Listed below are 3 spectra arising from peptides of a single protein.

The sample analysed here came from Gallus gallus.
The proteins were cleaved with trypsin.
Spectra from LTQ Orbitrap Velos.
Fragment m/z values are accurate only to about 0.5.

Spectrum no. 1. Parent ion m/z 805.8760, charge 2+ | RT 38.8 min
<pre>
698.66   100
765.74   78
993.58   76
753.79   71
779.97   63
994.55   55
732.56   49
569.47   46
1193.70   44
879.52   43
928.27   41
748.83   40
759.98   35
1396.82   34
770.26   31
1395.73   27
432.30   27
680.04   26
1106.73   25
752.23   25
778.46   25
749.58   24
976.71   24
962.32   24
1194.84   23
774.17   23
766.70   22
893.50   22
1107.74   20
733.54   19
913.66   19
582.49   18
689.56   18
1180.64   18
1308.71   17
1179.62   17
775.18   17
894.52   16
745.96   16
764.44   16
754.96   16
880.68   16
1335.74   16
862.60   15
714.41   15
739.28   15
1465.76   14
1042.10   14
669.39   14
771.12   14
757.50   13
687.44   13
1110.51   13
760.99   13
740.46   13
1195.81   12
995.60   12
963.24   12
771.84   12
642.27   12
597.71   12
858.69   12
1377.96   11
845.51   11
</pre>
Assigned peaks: 432.30 is y_4, 569.47 is y_5 +H, 732.56 is y_6 +Y, 879.52 is y_7 +F, 993.58 is y_8 +N, 1106.73 is y_9 +I, 1193.70 is y_10 +S, 1308.71 is y_11 +D, 1395.73 is y_12 +S, 698.66 is y_12^2, 748.83 is y_13^2 +T, 1179.62 is b_10, 1335.74 is b_12 +GV, 714.41 is b_7-H2O, 733.54 is y_6 13C, 880.68 is y_7 13C, 994.55 is y_8 13C, 1107.74 is y_9 13C, 1194.84 is y_10 13C
First choice: NTSDSINFYHGVEK
Conf.: high

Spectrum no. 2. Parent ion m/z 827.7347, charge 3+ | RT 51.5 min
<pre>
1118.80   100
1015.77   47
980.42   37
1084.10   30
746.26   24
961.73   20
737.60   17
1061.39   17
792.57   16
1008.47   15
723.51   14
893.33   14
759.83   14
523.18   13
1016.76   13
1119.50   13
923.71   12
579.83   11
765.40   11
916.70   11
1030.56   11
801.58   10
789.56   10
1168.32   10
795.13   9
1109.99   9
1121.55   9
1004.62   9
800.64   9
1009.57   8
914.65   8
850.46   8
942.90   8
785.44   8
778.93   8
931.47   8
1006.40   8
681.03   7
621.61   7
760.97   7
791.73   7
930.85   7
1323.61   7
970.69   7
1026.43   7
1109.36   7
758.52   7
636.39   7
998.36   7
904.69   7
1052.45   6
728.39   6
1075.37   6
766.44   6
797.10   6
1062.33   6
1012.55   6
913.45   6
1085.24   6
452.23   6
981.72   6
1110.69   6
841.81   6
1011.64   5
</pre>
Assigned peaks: 758.52 is y_6, 1030.56 is y_9 +NSA, 579.83 is y_10^2 +K, 681.03 is y_12^2 +SD, 737.60 is y_13^2 +L, 795.13 is y_14^2 +D, 923.71 is y_16^2 +EQ, 980.42 is y_17^2 +L, 1015.77 is y_18^2 +A, 1084.10 is y_19^2 +H, 789.56 is y_21^3 +AQ, 452.23 is b_4, 523.18 is b_5 +A, 636.39 is b_6 +L, 765.40 is b_7 +E, 893.33 is b_8 +Q, 1008.47 is b_9 +D, 1121.55 is b_10 +L, 1323.61 is b_12 +SD, 1004.62 is b_18^2, 1061.39 is b_19^2 +I, 1118.80 is b_20^2 +D, 746.26 is b_20^3, 1168.32 is b_21^2 +V, 1012.55 is y_9-H2O, 914.65 is y_16-H2O^2, 1109.99 is b_20-NH3^2 or b_20-H2O^2, 766.44 is b_7 13C, 1009.57 is b_9 13C
First choice: DAQHALEQDLSDKNSAHFIDVK
Conf.: high

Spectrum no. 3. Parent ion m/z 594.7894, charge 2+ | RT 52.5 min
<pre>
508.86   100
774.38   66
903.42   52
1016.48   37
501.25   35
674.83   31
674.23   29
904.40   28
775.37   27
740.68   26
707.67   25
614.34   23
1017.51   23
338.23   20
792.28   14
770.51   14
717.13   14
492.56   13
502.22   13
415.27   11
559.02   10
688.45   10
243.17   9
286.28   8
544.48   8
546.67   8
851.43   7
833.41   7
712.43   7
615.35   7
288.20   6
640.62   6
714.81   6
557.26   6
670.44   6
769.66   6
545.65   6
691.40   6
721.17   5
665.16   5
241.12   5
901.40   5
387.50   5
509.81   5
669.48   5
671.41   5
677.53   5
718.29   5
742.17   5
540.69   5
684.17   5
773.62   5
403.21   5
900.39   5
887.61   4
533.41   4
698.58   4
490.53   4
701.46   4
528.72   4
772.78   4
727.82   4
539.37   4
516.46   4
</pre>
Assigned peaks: 338.23 is y_2 +YR, 501.25 is y_3 +Y, 614.34 is y_4 +L, 774.38 is y_5 +C[Carbamidomethyl], 903.42 is y_6 +E, 1016.48 is y_7 +L, 508.86 is y_7^2, 286.28 is b_3 +TAL, 415.27 is b_4 +E, 688.45 is b_6 +C[Carbamidomethyl]L, 851.43 is b_7 +Y, 557.26 is b_5-H2O, 833.41 is b_7-H2O, 502.22 is y_3 13C, 615.35 is y_4 13C, 775.37 is y_5 13C, 904.40 is y_6 13C, 1017.51 is y_7 13C
First choice: TALEC[Carbamidomethyl]LYYR
Conf.: high

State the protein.
Tektin (TEKT5, E1C109).

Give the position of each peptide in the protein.
TALECLYYR (188-196), DAQHALEQDLSDKNSAHFIDVK (243-264), NTSDSINFYHGVEK (270-283).

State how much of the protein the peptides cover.
Out of 483 residues, 45; that is 9%.